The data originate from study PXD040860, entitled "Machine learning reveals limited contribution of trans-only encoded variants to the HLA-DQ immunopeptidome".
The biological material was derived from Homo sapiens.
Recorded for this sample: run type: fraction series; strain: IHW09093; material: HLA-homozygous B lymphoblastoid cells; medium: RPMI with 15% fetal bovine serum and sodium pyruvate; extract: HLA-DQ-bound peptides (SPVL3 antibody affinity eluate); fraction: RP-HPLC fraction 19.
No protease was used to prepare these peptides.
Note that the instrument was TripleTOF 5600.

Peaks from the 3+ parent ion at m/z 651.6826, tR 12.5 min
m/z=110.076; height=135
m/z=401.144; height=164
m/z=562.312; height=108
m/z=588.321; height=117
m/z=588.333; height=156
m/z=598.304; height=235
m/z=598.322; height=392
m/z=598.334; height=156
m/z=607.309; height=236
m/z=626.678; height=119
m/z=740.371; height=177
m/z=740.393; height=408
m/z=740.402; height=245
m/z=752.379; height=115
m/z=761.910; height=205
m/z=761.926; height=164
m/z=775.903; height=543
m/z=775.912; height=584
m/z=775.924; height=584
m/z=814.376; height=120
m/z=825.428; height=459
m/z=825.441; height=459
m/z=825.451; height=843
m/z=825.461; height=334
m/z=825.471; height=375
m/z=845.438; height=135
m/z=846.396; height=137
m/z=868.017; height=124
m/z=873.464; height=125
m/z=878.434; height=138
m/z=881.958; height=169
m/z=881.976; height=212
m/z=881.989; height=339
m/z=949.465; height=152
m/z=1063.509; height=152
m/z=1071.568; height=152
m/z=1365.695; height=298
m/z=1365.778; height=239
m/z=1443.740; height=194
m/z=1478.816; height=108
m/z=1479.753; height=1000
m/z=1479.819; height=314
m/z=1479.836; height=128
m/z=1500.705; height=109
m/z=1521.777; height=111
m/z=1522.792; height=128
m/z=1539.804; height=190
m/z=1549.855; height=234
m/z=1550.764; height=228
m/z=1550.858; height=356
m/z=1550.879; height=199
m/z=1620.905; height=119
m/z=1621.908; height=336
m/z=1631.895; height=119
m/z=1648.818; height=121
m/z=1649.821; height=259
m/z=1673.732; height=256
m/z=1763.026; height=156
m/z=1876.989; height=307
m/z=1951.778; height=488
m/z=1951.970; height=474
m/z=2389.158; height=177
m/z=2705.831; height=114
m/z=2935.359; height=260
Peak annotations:
- y6, 588.321
- y9, 873.464
- b11++, 598.304
- b13, 1365.695
- b14, 1479.753
- b14++, 740.393
- b15, 1550.764
- b15++, 775.903
- b16, 1649.821
- b16++, 825.441
- b17, 1763.026
- b17++, 881.976
- b16-H2O, 1631.895
- a15, 1522.792
Likeliest peptide: KPRPTRAEGSDVANAVLDG
How sure: 90%
PTMs: none
Calculated mass: 1952.0076 Da
Intensity explained: 26%
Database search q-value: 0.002
Protein: Pyruvate kinase PKM (PKM, P14618)
Residues the ladder does not order: K1-S10, V12-A13, D18-G19